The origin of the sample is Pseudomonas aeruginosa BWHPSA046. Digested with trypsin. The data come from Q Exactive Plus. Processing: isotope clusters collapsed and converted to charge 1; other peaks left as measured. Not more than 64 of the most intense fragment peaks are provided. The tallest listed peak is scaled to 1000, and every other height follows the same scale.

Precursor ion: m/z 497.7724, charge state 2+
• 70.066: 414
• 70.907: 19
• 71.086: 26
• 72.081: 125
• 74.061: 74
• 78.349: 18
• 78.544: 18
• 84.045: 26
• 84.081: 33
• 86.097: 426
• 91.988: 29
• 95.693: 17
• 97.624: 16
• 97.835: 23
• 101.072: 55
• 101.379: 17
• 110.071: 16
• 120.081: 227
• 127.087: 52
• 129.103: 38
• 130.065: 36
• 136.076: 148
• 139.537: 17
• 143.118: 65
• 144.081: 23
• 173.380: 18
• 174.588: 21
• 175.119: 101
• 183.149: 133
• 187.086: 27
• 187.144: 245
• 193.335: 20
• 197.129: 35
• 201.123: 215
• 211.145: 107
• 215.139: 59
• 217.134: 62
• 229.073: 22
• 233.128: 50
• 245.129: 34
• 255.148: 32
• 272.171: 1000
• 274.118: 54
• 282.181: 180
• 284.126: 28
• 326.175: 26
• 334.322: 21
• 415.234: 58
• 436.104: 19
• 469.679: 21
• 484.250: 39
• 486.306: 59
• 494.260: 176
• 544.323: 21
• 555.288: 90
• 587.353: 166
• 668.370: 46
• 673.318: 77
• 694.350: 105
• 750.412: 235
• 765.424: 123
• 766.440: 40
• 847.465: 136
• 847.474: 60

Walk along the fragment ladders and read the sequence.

At charge 2+, a precursor m/z of 497.7724 gives a neutral mass of 993.530 Da.

Series: y; read from: C-terminus; start: water plus a proton (19.018):
y1 175.119: +156.101 = R
y2 272.171: +97.052 = P
y4 486.306: +214.135 = perhaps L/I + T (order unknown)
y5 587.353: +101.047 = T
y6 750.412: +163.059 = Y
y7 847.465: +97.053 = P
Beyond the last y ion, up to the whole peptide (MH+): 147.07 = F

Sequence with mass gaps: FPYT[214.135 Da]PR.

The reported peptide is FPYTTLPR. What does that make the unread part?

Gap 214.135 -> TL (214.132)
Its calculated mass is 993.528 Da, and the precursor gives 993.530.

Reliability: 0.99
Annotation:
mz,ion
175.12,y1
272.17,y2
486.31,y4
587.35,y5
750.41,y6
847.47,y7
245.13,b2
255.15,y2-NH3
415.23,y7-H2O²⁺
217.13,a2
183.15,internal LP-CO
187.14,internal TL-CO
197.13,internal TL-H2O
211.15,internal LP
215.14,internal TL
70.07,P immonium
74.06,T immonium
86.10,L/I immonium
120.08,F immonium
136.08,Y immonium